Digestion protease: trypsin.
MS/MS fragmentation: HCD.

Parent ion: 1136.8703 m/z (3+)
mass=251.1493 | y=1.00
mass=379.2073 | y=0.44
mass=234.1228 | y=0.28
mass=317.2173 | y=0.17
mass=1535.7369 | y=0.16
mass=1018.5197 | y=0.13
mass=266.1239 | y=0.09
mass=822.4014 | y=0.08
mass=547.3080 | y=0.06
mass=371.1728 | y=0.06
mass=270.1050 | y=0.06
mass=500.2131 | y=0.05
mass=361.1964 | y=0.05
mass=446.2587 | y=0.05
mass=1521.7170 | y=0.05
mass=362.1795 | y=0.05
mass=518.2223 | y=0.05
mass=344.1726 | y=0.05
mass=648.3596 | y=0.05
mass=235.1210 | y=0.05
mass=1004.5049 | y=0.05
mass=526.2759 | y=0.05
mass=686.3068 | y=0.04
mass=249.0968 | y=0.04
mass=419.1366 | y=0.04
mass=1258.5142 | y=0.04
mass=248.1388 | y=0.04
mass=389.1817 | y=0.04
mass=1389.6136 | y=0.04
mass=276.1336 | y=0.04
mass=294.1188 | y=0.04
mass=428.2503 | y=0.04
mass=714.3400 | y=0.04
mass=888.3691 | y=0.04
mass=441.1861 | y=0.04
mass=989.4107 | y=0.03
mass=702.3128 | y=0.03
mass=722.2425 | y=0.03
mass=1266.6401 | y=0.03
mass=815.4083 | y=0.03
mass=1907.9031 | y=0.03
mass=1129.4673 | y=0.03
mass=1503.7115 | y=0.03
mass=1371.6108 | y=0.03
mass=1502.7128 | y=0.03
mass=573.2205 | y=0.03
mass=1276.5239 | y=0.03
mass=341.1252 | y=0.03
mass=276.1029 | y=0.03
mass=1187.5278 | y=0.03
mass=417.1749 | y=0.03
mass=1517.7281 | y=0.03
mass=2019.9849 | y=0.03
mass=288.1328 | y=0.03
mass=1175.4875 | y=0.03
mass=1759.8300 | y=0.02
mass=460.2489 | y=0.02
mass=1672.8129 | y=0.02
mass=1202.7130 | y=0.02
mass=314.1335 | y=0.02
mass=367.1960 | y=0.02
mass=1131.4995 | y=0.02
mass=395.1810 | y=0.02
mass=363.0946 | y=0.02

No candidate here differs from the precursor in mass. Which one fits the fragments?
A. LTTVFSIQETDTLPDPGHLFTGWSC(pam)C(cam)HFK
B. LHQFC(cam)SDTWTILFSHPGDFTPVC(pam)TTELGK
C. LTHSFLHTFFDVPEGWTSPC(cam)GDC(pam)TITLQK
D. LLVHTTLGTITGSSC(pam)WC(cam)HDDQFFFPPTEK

The peptide is LHQFC(cam)SDTWTILFSHPGDFTPVC(pam)TTELGK (B).

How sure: 90%
Fragment assignments:
248.1388	int. QF-CO
251.1493	b2
266.1239	int. HQ
276.1029	int. C(pam)T
276.1336	int. QF
288.1328	int. TW
317.2173	y3
361.1964	b3-H2O
362.1795	b3-NH3
363.0946	int. C(cam)SD
371.1728	int. PVC(pam)
379.2073	b3
389.1817	int. TWT
417.1749	int. PGDF
428.2503	y4-H2O
446.2587	y4
518.2223	int. PGDFT
526.2759	b4
547.3080	y5
573.2205	int. HQFC(cam)
648.3596	y6
686.3068	b5
702.3128	int. PVC(pam)TTE
822.4014	y7
888.3691	b7
989.4107	b8
1018.5197	y9
1175.4875	b9
1187.5278	b20-NH3²⁺
1266.6401	y11
1371.6108	b11-H2O
1389.6136	b11
1502.7128	b12
1503.7115	b12 13C
1517.7281	y14-H2O
1535.7369	y14
1672.8129	y15
1759.8300	y16
2019.9849	y18